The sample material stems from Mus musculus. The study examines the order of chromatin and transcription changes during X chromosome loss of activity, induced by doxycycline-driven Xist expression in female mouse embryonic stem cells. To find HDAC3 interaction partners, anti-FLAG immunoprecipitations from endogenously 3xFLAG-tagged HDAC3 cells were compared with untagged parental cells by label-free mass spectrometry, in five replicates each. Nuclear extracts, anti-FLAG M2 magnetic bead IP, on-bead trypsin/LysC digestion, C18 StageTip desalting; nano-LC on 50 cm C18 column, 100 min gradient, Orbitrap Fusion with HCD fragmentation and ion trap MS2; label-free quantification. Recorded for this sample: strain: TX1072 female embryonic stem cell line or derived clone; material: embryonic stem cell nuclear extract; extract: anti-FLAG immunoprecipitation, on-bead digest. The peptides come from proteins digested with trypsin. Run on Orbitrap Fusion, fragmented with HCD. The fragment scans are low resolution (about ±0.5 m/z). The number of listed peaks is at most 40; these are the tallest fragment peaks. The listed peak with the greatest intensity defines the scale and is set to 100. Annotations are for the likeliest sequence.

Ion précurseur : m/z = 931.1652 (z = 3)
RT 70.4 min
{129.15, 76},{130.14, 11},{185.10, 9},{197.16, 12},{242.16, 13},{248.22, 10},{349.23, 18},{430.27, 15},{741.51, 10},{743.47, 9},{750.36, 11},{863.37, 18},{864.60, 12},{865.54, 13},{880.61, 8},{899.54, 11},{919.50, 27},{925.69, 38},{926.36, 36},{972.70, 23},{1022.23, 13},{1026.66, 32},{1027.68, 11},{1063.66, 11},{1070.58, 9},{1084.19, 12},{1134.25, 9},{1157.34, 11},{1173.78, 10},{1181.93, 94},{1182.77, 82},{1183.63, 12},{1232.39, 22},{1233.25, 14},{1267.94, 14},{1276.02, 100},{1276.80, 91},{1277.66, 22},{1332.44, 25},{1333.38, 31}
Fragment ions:
248.22,y2 +TK
349.23,y3 +T
750.36,y7
863.37,y8 +I
1063.66,y10 +SI
919.50,y16++
1181.93,y21++
1232.39,y22++ +T
1276.02,y23++ +S
1332.44,y24++ +I
242.16,b2 +KI
430.27,b4 +ST
741.51,b7 +PVD
129.15,y1-H2O
899.54,b16-H2O++
Suggested sequence: KISTPVDVNNREMMLSIINSSITTK
Confidence: very likely
Explained intensity: 46%; Backbone bonds with an ion: 11 of 24; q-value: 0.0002; Taxon: Mus musculus; Measured neutral mass: 2790.474 Da; Residues whose order the peaks leave open: P5-D7, V8-N9, N10-L15, S16-I17, N19-I22, T24-K25